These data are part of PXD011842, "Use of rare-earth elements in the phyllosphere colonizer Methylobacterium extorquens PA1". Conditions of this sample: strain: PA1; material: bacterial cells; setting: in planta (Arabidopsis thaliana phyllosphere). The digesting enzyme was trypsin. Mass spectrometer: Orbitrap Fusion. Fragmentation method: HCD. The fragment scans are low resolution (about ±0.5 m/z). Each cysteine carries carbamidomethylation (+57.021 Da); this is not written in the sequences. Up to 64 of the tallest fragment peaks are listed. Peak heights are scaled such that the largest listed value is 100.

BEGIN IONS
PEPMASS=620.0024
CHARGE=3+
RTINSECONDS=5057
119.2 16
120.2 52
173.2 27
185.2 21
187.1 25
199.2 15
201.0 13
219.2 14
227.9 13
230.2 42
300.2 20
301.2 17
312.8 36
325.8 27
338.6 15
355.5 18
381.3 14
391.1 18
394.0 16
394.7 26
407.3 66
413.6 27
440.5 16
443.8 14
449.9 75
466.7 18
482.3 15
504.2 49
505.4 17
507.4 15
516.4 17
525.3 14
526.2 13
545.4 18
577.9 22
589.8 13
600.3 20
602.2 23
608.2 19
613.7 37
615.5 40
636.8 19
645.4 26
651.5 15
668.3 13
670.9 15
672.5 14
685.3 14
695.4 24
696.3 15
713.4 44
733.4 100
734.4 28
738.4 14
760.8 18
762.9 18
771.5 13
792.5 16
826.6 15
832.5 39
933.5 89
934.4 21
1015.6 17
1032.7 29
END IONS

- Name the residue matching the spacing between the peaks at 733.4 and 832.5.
  The residue mass of valine (V) is 99.1, which matches the gap of 99.1.

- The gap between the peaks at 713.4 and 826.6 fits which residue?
  The interval measures 113.2 and matches leucine or isoleucine (L/I), residue mass 113.1.

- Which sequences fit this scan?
  TQAIGEIIVTVNDISER
Estimated probability: 99%

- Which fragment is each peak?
  230.2 (b2); 391.1 (y3); 504.2 (y4); 600.3 (b6); 695.4 (b7-H2O); 713.4 (b7); 733.4 (y6); 826.6 (b8); 832.5 (y7); 933.5 (y8); 934.4 (y8 13C); 1015.6 (y9-NH3); 1032.7 (y9)

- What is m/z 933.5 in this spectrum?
  It is y8 at m/z 933.5: the last 8 residues (TVNDISER), charge 1+.